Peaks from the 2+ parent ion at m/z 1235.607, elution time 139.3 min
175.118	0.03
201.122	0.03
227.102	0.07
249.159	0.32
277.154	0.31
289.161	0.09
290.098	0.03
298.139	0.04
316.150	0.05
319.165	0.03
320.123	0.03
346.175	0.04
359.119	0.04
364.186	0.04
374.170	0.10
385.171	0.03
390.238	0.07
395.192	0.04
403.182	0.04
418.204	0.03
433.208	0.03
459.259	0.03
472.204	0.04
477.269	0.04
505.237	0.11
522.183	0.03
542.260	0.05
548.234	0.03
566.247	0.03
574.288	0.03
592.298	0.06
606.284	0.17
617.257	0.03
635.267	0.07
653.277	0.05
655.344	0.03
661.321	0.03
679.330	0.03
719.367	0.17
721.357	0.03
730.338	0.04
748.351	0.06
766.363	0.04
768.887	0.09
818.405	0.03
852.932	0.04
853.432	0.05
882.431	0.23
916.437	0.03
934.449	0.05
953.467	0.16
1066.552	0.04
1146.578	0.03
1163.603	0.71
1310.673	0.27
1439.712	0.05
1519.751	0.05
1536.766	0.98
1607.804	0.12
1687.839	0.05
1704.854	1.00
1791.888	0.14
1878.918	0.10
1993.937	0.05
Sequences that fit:
* YILSDSSPAPEFPLAYLTSENR - almost certain, 99%
Formula: C112H168N26O37
Calculated mass: 2469.2064 Da
Matched intensity: 91%
Backbone bonds with an ion: 20 of 21
Protein match: Carnitine O-palmitoyltransferase 2, mitochondrial (CPT2, P23786)
Precursor neutral mass: 2469.199 Da
Order not fixed by the main ion series: Y1-I2
Assigned peaks: 175.118 -> y1; 201.122 -> LS internal; 227.102 -> PE internal; 249.159 -> a2; 277.154 -> b2; 289.161 -> y2; 290.098 -> SDS internal; 298.139 -> APE internal; 316.150 -> LSD internal; 374.170 -> PEF internal; 390.238 -> b3; 395.192 -> PAPE internal; 403.182 -> LSDS internal; 418.204 -> y3; 459.259 -> b4-H2O; 477.269 -> b4; 505.237 -> y4; 542.260 -> PAPEF internal; 574.288 -> b5-H2O; 592.298 -> b5; 606.284 -> y5; 655.344 -> PEFPLA internal; 661.321 -> b6-H2O; 679.330 -> b6; 719.367 -> y6; 748.351 -> b7-H2O; 766.363 -> b7; 768.887 -> y13 2+; 852.932 -> y15 2+; 853.432 -> y15 2+ M+1; 882.431 -> y7; 916.437 -> b9-H2O; 934.449 -> b9; 953.467 -> y8; 1066.552 -> y9; 1146.578 -> y10-NH3; 1163.603 -> y10; 1310.673 -> y11; 1439.712 -> y12; 1519.751 -> y13-NH3; 1536.766 -> y13; 1607.804 -> y14; 1687.839 -> y15-NH3; 1704.854 -> y15; 1791.888 -> y16; 1878.918 -> y17; 1993.937 -> y18

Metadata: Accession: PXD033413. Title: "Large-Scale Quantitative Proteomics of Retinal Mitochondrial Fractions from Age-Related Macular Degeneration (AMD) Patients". Taxonomy: Homo sapiens. Recorded for this sample: material: retinal pigment epithelium, organelle-enriched fraction; clinical group: early AMD (Minnesota Grading System stage 2). Protein cleavage by trypsin. The instrument in this experiment was Orbitrap Fusion Lumos.